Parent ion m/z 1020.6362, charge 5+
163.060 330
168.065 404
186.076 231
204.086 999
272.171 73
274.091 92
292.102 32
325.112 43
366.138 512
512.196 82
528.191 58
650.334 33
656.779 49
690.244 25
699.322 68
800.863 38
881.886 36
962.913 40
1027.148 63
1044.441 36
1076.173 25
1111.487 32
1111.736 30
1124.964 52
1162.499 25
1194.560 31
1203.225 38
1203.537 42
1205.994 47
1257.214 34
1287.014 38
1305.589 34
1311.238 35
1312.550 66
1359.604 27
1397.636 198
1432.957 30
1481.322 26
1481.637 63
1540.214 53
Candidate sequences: no reliable match

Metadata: Protease for the digest: trypsin. Fragmentation used: HCD.